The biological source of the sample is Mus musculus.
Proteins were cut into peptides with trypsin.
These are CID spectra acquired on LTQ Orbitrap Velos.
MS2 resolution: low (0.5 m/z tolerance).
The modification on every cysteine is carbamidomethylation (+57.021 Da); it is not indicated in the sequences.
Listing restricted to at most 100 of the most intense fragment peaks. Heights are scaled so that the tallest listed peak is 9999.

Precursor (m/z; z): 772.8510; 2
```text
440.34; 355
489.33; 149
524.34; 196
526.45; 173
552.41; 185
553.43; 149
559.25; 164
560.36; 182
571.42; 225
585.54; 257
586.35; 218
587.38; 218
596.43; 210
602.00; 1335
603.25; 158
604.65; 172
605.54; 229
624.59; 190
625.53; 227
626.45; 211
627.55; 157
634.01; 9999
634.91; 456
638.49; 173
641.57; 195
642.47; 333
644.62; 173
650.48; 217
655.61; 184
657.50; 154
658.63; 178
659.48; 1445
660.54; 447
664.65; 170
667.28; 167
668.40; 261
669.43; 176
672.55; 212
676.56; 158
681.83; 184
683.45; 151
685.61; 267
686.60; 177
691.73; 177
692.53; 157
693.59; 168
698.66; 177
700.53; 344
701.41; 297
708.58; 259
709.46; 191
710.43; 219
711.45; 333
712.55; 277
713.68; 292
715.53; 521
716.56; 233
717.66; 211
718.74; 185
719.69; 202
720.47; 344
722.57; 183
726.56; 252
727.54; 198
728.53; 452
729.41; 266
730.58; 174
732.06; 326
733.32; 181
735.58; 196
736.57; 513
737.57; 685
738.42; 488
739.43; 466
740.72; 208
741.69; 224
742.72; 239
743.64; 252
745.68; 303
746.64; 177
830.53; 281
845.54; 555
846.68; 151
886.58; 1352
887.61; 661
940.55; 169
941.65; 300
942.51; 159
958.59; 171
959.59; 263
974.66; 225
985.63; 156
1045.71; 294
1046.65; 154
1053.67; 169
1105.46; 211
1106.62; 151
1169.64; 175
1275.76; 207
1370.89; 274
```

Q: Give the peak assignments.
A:
y4+	440.34
y5+	587.38
y12++	634.01
y9+	959.59
b10+	1105.46
b10+ iso1	1106.62

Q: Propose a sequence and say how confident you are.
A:
1. YDPPLEDGAM(ox)PSAR(+10), very strong, 99%

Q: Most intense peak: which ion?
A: You are looking at y12++ at m/z 634.01, which corresponds to the last 12 residues (PPLEDGAMPSAR), charge 2+.